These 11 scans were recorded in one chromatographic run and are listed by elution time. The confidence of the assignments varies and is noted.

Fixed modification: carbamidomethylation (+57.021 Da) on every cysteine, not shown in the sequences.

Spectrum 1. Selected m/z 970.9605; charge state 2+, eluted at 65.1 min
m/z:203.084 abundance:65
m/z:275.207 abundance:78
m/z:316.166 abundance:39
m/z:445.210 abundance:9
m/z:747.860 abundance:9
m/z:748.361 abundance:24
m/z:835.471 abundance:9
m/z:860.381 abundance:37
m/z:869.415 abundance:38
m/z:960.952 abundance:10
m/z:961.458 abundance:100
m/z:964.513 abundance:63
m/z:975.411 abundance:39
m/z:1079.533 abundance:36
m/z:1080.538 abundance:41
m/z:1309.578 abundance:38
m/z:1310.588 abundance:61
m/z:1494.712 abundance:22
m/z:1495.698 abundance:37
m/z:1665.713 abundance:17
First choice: MALEGKDDNEM(ox)GTSAVKK via the M+1 peak, probable, 90%
Mods: oxidation on M11; Species: Pseudomonas putida; Neutral mass: 1939.906 Da (M+1 peak); Order taken from the database: M1-A2, G5-K6, N9-V16
Fragment ions:
* 961.458 = prec-H2O++
* 275.207 = y2
* 203.084 = b2
* 1310.588 = y12
* 1080.538 = y10
* 316.166 = b3
* 869.415 = y16++
* 1495.698 = y14
* 860.381 = b8
* 748.361 = y14++
* 1665.713 = b16
* 445.210 = b4

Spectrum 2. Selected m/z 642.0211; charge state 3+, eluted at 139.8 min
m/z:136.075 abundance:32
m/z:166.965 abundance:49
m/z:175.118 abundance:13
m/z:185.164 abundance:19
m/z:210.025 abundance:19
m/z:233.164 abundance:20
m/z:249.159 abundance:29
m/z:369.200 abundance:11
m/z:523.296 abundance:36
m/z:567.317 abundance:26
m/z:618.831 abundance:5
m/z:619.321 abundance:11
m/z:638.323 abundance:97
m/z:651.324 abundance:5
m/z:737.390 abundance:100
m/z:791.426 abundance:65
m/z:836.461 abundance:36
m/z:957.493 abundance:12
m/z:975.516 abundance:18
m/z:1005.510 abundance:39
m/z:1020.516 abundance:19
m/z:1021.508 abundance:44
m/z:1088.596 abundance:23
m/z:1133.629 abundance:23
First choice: KYEITGVPSLVVN(deam)GKYR, probable, 90%
Mods: deamidation on N13; Error: -2.6 ppm; Species: Pseudomonas putida; Neutral mass: 1923.041 Da; Order taken from the database: K1-V7, P8-S9, G14-Y16
Fragment ions:
* 737.390 = y6
* 638.323 = y5
* 791.426 = b7
* 836.461 = y7
* 523.296 = y4
* 136.075 = immonium Y
* 567.317 = y10++
* 1133.629 = y10
* 1088.596 = b10
* 975.516 = b9
* 175.118 = y1
* 957.493 = b9-H2O
* 369.200 = y6++

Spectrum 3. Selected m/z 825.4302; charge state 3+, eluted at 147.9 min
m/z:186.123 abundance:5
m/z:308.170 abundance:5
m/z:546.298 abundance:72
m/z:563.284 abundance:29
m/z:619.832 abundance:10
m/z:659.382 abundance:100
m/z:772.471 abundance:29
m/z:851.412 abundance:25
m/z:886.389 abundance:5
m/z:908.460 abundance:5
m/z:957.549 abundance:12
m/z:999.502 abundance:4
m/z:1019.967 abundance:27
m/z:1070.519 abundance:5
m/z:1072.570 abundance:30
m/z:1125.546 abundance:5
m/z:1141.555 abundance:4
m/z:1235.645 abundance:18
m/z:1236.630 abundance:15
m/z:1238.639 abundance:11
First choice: GKLFVEHGQEIYN(deam)GQIIGLNSR via the M+1 peak, probable, 90%
Mods: deamidation on N13; Species: Pseudomonas putida; Neutral mass: 2473.269 Da (M+1 peak); Order taken from the database: G1-K2, L3-E10, G14-Q15, G18-R22
Fragment ions:
* 659.382 = y6
* 546.298 = y5
* 1072.570 = y10
* 772.471 = y7
* 563.284 = b10++
* 851.412 = b15++
* 1235.645 = y11
* 957.549 = y9
* 1238.639 = b11
* 619.832 = b11++
* 186.123 = b2
* 1141.555 = b21-NH3++

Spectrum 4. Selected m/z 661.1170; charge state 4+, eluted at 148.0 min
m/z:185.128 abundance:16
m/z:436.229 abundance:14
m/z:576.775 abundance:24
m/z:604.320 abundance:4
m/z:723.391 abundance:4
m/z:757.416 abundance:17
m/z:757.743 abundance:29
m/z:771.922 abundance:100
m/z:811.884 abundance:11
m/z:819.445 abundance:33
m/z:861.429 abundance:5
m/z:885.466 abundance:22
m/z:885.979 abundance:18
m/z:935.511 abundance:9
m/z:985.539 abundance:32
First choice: AISVNGKTVN(deam)IPSYQVRPGDVVAVR via the M+1 peak, probable, 85% or AISVN(deam)GKTVNIPSYQVRPGDVVAVR via the M+1 peak, unlikely, 5%
Mods: deamidation on N10; Species: Pseudomonas putida; Neutral mass: 2640.439 Da (M+1 peak); Order taken from the database: A1-I2, S3-V4, N5-T8, P12-Y14, Q15-R25
Fragment ions, assuming the first:
* 771.922 = y14++
* 819.445 = y23+++
* 985.539 = b10
* 885.979 = y16++
* 757.416 = y21+++
* 185.128 = b2
* 935.511 = y17++
* 723.391 = b14++

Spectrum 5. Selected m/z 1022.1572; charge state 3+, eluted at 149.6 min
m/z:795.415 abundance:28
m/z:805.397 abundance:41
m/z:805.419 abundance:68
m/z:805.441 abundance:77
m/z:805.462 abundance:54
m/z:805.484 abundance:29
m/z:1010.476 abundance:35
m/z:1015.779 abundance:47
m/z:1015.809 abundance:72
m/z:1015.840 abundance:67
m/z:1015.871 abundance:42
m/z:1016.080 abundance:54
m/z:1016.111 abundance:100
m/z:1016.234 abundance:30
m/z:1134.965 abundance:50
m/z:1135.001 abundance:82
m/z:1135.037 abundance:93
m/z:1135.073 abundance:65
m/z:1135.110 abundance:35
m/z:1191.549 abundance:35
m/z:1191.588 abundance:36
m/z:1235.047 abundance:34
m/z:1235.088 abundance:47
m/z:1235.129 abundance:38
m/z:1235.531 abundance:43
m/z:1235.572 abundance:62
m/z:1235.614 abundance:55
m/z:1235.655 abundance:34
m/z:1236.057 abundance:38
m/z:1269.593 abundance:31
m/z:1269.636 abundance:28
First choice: ELTNHSLPEIGDMFGGRDHTTVLHACR via the M+1 peak, possible, 50%
Neutral mass: 3063.450 Da (M+1 peak)
Fragment ions:
* 1135.037 = y20++
* 1015.809 = prec-H2O+++
* 1235.088 = y22++
* 805.397 = y14-NH3++
* 1191.588 = b11
* 795.415 = b7

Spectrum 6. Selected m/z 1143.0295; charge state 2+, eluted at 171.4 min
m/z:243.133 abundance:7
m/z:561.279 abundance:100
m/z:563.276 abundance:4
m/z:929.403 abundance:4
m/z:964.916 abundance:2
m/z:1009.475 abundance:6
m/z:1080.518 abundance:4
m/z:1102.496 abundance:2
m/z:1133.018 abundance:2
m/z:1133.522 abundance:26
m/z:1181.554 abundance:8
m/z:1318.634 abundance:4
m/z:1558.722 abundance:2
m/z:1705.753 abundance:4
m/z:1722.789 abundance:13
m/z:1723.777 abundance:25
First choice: ELLASGSCFHTASVFDPMSAR via the M+2 peak, likely, 70% or ELLASGACYHTASVFDPMSAR via the M+2 peak, unlikely, 20%
The evidence is split between these peptides.
Neutral mass: 2284.044 Da (M+2 peak)
Fragment ions, assuming the first:
* 561.279 = y5
* 1133.522 = prec-NH3++
* 1722.789 = b16
* 1181.554 = y11
* 243.133 = b2
* 1009.475 = y9
* 1318.634 = y12
* 1080.518 = y10
* 1133.018 = prec-H2O++
* 1102.496 = b10

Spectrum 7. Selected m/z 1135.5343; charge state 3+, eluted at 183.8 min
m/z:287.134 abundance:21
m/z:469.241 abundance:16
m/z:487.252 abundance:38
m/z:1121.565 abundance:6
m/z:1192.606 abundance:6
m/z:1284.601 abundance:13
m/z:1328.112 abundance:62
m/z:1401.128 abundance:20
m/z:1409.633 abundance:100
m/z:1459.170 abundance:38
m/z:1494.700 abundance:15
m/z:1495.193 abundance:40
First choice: SLSQAVYSTENNGHFGLNYEAYTHFTSPIR via the M+1 peak, possible, 55%
Neutral mass: 3403.581 Da (M+1 peak)
Fragment ions:
* 1409.633 = y24++
* 1328.112 = y23++
* 1495.193 = y26++ iso1
* 1459.170 = y25++
* 487.252 = b5
* 287.134 = int(SQA)
* 1401.128 = y24-NH3++
* 469.241 = b5-H2O
* 1494.700 = y26++
* 1284.601 = y22++
* 1121.565 = y9
* 1192.606 = y10

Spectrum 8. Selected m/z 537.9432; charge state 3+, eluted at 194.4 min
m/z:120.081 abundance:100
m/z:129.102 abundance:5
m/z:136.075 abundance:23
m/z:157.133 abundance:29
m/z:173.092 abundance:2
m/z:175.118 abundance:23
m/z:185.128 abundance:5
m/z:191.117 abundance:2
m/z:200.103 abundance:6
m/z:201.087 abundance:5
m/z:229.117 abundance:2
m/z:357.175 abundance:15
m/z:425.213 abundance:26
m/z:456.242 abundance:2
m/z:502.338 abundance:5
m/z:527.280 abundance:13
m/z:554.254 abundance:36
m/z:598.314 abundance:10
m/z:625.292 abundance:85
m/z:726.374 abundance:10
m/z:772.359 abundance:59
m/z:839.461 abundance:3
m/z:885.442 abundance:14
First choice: LDQVAAQLFAEYSR via the M+1 peak, confident, 99%
Mods: none; Species: Pseudomonas putida; Neutral mass: 1610.808 Da (M+1 peak); Order taken from the database: L1-D2, Y12-S13
Fragment ions:
* 120.081 = immonium F
* 625.292 = y5
* 772.359 = y6
* 554.254 = y4
* 425.213 = y3
* 136.075 = immonium Y
* 175.118 = y1
* 357.175 = b3
* 885.442 = y7
* 527.280 = b5
* 598.314 = b6
* 726.374 = b7
* 200.103 = int(AQ)
* 201.087 = int(AE)
* 839.461 = b8
* 229.117 = b2
* 173.092 = int(AE-CO)
* 456.242 = b4

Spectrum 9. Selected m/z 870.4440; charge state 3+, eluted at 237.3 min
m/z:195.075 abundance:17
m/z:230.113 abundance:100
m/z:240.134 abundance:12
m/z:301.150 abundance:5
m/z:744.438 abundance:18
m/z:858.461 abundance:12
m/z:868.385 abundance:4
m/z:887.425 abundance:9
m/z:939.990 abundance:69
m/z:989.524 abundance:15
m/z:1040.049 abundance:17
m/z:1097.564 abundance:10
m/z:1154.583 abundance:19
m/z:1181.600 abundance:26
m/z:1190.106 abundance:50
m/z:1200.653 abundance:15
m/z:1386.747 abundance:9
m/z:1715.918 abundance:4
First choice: TQANN(deam)TVYTDLSVDELVKEALQR via the M+1 peak, likely, 80% or TQAN(deam)NTVYTDLSVDELVKEALQR via the M+1 peak, unlikely, 10%
Species: Pseudomonas putida; Neutral mass: 2608.310 Da (M+1 peak)
Fragment ions, assuming the first:
* 230.113 = b2
* 939.990 = y16++
* 1190.106 = y21++
* 1154.583 = y20++
* 744.438 = y6
* 1040.049 = y18++
* 1200.653 = y10
* 989.524 = y17++
* 858.461 = y15++
* 1097.564 = y19++
* 1386.747 = y12
* 301.150 = b3
* 1715.918 = y15

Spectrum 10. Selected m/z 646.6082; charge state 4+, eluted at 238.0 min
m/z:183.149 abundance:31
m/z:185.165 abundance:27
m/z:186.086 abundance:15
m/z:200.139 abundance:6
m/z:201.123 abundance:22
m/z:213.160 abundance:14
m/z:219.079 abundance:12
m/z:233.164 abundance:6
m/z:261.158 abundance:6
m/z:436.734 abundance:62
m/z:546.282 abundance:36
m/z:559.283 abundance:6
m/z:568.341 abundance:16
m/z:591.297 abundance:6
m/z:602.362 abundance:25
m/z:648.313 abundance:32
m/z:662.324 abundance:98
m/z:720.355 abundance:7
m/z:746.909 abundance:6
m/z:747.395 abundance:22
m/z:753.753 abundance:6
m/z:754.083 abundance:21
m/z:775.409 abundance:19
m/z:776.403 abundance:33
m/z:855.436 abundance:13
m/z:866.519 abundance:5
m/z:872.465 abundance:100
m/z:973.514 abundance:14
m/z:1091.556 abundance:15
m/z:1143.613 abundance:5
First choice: VIGQVAIANFANLQGLTPIGGTNWK via the M+1 peak, probable, 85%
Mods: none; Species: Pseudomonas putida; Neutral mass: 2582.404 Da (M+1 peak); Order taken from the database: V1-I2, G3-A6, I7-N9, F10-Q14, G15-L16, G20-K25
Fragment ions:
* 872.465 = y8
* 662.324 = y6
* 436.734 = y8++
* 185.165 = a2
* 775.409 = y7
* 568.341 = b6
* 186.086 = int(GQ)
* 213.160 = b2
* 973.514 = y9
* 855.436 = y8-NH3
* 1143.613 = y11
* 866.519 = b9

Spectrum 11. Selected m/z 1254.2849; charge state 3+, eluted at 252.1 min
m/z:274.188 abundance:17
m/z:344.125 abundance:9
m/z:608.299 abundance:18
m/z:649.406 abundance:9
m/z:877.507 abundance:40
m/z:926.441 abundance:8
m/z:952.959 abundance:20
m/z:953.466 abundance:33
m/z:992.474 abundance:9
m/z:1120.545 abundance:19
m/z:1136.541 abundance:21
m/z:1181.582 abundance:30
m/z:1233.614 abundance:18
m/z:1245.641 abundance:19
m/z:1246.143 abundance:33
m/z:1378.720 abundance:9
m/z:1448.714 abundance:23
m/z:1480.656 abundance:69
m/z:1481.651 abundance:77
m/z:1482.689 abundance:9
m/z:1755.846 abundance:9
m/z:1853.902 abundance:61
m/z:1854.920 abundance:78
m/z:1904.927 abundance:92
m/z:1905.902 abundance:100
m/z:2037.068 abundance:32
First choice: VSLVHIVEPMAMAFGGDVPMDLSQLQQQQFDQAK via the M+3 peak, probable, 90%
Mods: none; Species: Pseudomonas putida; Neutral mass: 3759.833 Da (M+3 peak); Order taken from the database: V1-I6, V7-E8, P9-A13, F14-V18, P19-L22, S23-Q24, F30-K34
Fragment ions:
* 1904.927 = y16
* 1854.920 = b18 iso1
* 1853.902 = b18
* 877.507 = b8
* 953.466 = y16++ iso1
* 1181.582 = y21-H2O++
* 1448.714 = y12
* 952.959 = y16++
* 1120.545 = y9
* 608.299 = y5
* 1233.614 = y10
* 1378.720 = b13
* 992.474 = y8
* 344.125 = int(PMD)
* 649.406 = b6

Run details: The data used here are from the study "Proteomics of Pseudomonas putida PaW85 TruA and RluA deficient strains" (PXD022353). Sample origin: Pseudomonas putida KT2440. Recorded for this sample: strain: PaW85 (KT2440 isogenic); material: whole cells; genotype: rluA deletion; medium: M9 glucose + casamino acids; time: mid-log phase. The proteins underwent trypsin digestion. The experiment used LTQ Orbitrap XL as its mass spectrometer.